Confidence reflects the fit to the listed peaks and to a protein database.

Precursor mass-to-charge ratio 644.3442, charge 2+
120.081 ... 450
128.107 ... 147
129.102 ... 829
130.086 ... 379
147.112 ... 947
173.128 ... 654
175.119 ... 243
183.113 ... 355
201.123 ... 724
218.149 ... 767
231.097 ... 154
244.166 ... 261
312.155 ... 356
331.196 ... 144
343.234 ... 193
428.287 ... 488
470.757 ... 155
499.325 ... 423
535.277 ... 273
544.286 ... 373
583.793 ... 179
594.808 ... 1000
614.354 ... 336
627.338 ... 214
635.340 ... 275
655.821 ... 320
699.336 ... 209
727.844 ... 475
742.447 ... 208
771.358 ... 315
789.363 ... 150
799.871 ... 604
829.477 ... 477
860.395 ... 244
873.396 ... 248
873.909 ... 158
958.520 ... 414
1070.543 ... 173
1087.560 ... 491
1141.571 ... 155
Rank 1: VTEESKDAPLAK (prob. 99%)
Modified residues: none
Formula: C55H94N14O21
Monoisotopic mass: 1286.6718 Da
Explained intensity: 74%
Cleavages seen: 10 of 11
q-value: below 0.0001
Protein match: Transcription factor BTF3 (100114193, A0A7M7GC88)
Protein's organism: Nasonia vitripennis
Measured neutral mass: 1286.674 Da
Matched peaks: 129.102: y1-H2O | 130.086: y1-NH3 | 147.112: y1 | 173.128: a2 | 183.113: b2-H2O | 201.123: b2 | 218.149: y2 | 231.097: int TE | 312.155: b3-H2O | 428.287: y4 | 470.757: y9-H2O++ | 499.325: y5 | 535.277: y10-H2O++ | 544.286: y10++ | 594.808: y11++ | 614.354: y6 | 635.340: parent-H2O++ | 742.447: y7 | 771.358: b7-H2O | 789.363: b7 | 829.477: y8 | 860.395: b8 | 958.520: y9 | 1070.543: b10 | 1087.560: y10 | 1141.571: b11

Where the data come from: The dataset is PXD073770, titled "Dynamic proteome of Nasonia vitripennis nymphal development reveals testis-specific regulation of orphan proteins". The analysed material came from Nasonia vitripennis. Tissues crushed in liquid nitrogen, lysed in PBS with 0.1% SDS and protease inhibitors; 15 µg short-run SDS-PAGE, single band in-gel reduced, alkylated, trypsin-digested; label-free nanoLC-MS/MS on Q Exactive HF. The digest was prepared with trypsin. Which instrument? Q Exactive HF.